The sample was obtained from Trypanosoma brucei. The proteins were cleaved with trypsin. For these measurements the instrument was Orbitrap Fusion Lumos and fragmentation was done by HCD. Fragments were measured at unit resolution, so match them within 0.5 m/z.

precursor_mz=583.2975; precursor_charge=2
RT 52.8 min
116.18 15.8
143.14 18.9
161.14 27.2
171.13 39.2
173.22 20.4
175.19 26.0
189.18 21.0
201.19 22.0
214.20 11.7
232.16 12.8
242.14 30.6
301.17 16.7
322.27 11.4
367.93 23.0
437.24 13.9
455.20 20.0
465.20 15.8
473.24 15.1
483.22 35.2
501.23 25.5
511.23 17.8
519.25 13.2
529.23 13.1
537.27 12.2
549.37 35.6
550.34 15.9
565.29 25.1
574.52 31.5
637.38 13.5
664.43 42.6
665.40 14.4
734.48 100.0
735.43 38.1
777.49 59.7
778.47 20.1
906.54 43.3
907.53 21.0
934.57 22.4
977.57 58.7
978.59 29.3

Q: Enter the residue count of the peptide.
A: 10 residues.

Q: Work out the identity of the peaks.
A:
- 175.19: y1 +R
- 322.27: y2 +F
- 549.37: y4 +NL
- 664.43: y5 +D
- 777.49: y6 +L
- 906.54: y7 +E
- 977.57: y8 +A
- 189.18: b2 +ST
- 171.13: b2-H2O
- 242.14: b3-H2O
- 161.14: a2
- 232.16: a3
- 574.52: parent-H2O++
- 550.34: y4 isotope
- 665.40: y5 isotope
- 778.47: y6 isotope
- 907.53: y7 isotope
- 978.59: y8 isotope

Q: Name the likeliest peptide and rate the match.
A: STAELDNLFR (very high)

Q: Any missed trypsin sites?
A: No site was missed.

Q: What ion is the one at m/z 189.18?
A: The identity of the m/z 189.18 peak is b2: the first 2 residues (ST), charge 1+.